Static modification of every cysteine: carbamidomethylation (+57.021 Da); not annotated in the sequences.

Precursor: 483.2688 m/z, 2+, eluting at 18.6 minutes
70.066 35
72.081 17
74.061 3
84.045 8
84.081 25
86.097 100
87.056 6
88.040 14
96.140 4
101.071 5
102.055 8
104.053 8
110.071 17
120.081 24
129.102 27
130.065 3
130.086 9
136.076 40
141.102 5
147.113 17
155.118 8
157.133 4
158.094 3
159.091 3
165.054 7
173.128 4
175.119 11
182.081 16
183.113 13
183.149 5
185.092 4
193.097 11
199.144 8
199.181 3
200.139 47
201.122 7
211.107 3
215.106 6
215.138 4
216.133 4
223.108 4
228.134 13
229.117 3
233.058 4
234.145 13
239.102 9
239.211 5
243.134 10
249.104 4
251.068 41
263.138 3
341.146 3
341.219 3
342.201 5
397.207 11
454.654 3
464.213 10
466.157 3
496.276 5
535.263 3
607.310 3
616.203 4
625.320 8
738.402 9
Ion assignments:
mz,ion
84.081,imm K-NH3
86.097,imm L/I
87.056,a1
88.040,imm D
129.102,y1-H2O
130.086,y1-NH3
136.076,imm Y
147.113,y1
200.139,a2
211.107,b2-NH3
216.133,y2-H2O
228.134,b2
234.145,y2
341.219,b3
342.201,LID internal
397.207,y3
607.310,y5-H2O
625.320,y5
738.402,y6
Sequence: NLIDIYSK (outside chance, 30%); or NLLDIYSK (outside chance, 30%); or NLLDLYSK (outside chance, 30%)
Leucine and isoleucine cannot be told apart here.
Measured neutral mass: 964.523 Da

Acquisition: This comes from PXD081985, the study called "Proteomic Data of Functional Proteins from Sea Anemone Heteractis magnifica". Digest: trypsin. The instrument was Q Exactive, and the fragmentation method was HCD.